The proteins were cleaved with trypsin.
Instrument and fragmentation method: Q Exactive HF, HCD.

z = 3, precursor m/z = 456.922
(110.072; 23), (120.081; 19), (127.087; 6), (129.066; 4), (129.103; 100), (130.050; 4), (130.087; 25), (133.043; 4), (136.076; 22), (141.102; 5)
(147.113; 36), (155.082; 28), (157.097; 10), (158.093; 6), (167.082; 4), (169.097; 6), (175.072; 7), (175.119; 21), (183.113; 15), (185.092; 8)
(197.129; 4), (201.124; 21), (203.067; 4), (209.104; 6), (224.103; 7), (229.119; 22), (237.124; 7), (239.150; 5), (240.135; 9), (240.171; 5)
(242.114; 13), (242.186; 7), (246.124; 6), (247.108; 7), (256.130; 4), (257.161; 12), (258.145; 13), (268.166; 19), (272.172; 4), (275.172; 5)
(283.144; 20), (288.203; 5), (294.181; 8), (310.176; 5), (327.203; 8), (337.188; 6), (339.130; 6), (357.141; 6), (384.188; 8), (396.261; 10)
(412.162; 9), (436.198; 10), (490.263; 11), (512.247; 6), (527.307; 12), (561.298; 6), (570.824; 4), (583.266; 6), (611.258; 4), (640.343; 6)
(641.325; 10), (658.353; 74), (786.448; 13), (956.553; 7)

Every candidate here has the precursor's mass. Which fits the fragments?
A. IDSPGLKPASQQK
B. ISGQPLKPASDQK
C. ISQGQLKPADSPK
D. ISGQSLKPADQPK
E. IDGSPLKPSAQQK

A, which is IDSPGLKPASQQK.

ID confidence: very strong, 99%
Assignments:
mz,ion
129.103,y1-18
130.087,y1-17
147.113,y1
201.124,a2
224.103,int(SPG-18)
229.119,b2
237.124,y4-17^2
242.114,int(SPG)
256.130,int(PAS)
257.161,y2-18
258.145,y2-17
268.166,int(PGL)
275.172,y2
357.141,int(DSPG)
384.188,int(PASQ)
396.261,int(PGLK)
490.263,y4
512.247,int(PASQQ)
527.307,y10^2
561.298,y5
570.824,y11^2
640.343,y6-18
641.325,y6-17
658.353,y6
786.448,y7
956.553,y9